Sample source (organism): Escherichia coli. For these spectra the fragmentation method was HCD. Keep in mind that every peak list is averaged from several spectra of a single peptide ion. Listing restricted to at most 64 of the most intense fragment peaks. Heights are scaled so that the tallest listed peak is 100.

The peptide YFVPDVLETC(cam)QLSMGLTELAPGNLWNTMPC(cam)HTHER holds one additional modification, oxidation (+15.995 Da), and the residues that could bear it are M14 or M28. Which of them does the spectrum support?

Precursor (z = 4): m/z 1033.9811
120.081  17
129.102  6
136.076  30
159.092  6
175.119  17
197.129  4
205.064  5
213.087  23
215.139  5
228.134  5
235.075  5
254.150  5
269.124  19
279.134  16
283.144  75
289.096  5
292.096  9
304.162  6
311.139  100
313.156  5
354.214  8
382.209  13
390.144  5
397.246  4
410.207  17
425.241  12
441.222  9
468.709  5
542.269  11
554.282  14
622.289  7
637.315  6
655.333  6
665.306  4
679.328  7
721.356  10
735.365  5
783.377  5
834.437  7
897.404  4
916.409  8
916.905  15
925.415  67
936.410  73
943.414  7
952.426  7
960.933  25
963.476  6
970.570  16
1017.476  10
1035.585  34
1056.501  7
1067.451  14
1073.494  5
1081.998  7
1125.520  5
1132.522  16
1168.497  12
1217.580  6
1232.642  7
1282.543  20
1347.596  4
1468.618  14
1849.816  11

The modification is placed on M14, which gives YFVPDVLETC(cam)QLSM(ox)GLTELAPGNLWNTMPC(cam)HTHER. The evidence from y15^2+ at 925.415, y16^2+ at 960.933 and y19^2+ at 1132.522 fits M14 and not M28.

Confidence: 99%
Peak annotations: 175.119: y1, 304.162: y2, 441.222: y3, 542.269: y4, 679.328: y5, 936.410: y7, 468.709: y7^2+, 1067.451: y8, 1168.497: y9, 1282.543: y10, 1468.618: y11, 1849.816: y15, 925.415: y15^2+, 960.933: y16^2+, 1017.476: y17^2+, 1081.998: y18^2+, 1132.522: y19^2+, 1217.580: y21^2+, 311.139: b2, 410.207: b3, 622.289: b5, 721.356: b6, 834.437: b7, 963.476: b8, 916.409: y15-H2O^2+, 916.905: y15-NH3^2+, 952.426: y16-NH3^2+, 1073.494: y18-NH3^2+, 283.144: a2, 382.209: a3, 197.129: int(VP), 205.064: int(M(ox)G), 213.087: int(PD), 215.139: int(LT), 228.134: int(NL), 235.075: int(SM(ox)), 269.124: int(PGN), 289.096: int(C(cam)Q), 292.096: int(SM(ox)G), 390.144: int(TC(cam)Q), 425.241: int(PDVL), 554.282: int(PDVLE), 655.333: int(PDVLET), 120.081: immonium F, 136.076: immonium Y, 159.092: immonium W